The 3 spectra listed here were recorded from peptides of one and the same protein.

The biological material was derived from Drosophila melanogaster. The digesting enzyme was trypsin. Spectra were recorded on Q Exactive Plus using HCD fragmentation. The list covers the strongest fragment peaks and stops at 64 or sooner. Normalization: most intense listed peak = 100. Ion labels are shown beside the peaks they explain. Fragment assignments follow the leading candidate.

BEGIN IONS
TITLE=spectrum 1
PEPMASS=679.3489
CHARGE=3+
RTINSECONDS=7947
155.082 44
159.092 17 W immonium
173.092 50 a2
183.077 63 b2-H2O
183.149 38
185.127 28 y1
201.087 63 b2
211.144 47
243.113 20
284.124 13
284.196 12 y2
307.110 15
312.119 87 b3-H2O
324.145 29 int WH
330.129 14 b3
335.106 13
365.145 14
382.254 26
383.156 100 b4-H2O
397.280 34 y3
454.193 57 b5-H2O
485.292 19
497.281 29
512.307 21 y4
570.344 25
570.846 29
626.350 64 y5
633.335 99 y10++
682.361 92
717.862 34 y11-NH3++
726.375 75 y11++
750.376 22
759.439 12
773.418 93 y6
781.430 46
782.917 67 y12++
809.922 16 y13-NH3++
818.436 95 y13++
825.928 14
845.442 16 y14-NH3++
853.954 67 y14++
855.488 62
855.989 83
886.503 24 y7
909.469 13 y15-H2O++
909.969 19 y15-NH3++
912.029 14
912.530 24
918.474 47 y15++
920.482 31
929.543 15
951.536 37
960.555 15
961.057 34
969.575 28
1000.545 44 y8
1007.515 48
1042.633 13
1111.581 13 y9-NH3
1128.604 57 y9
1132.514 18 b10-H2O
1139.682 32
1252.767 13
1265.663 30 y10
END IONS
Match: EAEAALWHQNLFNDLVR(+10) (prob. 0.99)

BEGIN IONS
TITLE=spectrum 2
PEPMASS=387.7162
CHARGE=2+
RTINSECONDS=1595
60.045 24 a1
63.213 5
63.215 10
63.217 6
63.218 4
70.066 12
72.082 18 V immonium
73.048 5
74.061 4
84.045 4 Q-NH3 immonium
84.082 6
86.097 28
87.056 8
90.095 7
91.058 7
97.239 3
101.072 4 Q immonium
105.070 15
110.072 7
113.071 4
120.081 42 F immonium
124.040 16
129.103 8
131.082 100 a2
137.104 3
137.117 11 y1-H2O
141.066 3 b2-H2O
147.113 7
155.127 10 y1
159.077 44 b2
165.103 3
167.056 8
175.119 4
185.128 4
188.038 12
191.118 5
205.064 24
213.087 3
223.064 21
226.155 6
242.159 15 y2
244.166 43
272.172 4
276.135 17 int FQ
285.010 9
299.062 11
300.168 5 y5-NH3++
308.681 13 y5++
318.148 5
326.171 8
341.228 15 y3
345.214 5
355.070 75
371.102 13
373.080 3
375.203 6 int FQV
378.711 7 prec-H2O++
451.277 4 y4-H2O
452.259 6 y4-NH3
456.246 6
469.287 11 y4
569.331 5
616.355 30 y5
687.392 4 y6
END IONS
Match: SAFQVSK(+8) (prob. 0.99)

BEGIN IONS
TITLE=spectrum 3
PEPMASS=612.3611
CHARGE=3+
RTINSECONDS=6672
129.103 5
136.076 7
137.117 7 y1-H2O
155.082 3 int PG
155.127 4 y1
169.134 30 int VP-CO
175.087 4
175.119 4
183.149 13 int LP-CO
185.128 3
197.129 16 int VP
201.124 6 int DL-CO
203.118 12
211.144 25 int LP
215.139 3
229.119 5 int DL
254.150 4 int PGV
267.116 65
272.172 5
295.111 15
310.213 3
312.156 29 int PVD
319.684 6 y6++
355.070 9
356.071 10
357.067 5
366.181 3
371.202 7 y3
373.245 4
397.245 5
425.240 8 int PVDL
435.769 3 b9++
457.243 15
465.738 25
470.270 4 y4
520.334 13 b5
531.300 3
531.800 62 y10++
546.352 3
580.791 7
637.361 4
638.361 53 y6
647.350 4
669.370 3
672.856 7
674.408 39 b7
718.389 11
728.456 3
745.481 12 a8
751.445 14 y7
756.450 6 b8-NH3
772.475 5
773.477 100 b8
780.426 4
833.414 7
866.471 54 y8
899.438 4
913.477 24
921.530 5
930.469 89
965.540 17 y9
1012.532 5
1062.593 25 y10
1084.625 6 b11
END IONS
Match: K(+8)GVNLPGVPVDLPAVSEK(+8) (prob. 0.99)

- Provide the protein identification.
  Pyruvate kinase (Pyk, O62619).

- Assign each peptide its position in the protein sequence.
  KGVNLPGVPVDLPAVSEK (210-227), EAEAALWHQNLFNDLVR (387-403), SAFQVSK (439-445).

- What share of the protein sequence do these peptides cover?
  Of the 533 residues in the protein, the peptides cover 42, or 8%.